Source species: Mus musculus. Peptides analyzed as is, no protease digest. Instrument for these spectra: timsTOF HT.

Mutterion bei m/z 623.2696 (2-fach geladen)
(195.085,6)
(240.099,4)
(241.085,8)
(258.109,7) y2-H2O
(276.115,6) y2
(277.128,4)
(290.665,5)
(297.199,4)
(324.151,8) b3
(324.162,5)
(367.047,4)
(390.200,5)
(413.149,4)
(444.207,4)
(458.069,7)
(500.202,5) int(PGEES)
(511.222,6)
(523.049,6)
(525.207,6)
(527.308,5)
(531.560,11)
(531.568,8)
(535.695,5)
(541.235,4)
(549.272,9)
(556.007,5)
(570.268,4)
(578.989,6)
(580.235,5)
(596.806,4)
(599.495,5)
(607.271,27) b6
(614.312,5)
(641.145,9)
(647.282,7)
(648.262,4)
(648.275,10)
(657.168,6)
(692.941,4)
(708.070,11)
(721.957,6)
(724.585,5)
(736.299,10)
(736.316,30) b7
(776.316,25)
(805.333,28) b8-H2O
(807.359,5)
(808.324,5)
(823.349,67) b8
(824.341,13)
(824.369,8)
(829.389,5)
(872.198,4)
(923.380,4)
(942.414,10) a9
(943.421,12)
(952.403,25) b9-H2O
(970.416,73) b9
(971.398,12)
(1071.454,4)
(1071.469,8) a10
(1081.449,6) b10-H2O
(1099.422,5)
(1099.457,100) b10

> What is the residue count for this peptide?
The peptide is 11 residues long.

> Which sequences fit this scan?
PPEPGEESFEQ (prob. 99%)

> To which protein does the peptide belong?
Alanine aminotransferase 2 (Gpt2, Q8BGT5), residues 390 to 400.

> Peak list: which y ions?
y2.

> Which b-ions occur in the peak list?
b3, b6, b7, b8, b9 and b10.